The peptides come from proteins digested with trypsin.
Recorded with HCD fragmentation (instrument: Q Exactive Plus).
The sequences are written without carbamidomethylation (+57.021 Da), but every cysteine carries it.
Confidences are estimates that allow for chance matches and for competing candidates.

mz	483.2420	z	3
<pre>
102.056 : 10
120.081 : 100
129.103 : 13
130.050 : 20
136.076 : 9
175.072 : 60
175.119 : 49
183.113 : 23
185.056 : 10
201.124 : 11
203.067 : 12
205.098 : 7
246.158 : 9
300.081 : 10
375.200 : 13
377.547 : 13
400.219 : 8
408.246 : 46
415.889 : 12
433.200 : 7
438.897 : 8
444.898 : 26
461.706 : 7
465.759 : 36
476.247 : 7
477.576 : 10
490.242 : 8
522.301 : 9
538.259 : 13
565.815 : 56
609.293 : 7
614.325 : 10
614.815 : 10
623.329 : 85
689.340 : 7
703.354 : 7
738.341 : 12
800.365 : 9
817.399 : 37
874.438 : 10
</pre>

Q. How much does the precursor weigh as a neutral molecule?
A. 1446.704 Da, the result of (m/z minus 1.00728) times 3.

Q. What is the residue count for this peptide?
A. Its length is 12 residues.

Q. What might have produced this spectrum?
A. DSDSLDKNRLER
How sure: 99%

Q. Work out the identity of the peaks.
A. y10++ 623.329, a2 175.072, y9++ 565.815, y1 175.119, y6++ 408.246, y7++ 465.759, y11+++ 444.898, int. SL-H2O 183.113, y9+++ 377.547, y10+++ 415.889, b2 203.067, int. SL 201.124, y10-H2O++ 614.325, immonium E 102.056, b2-H2O 185.056, b3-H2O 300.081, y10-NH3++ 614.815, y8++ 522.301, y3-NH3 400.219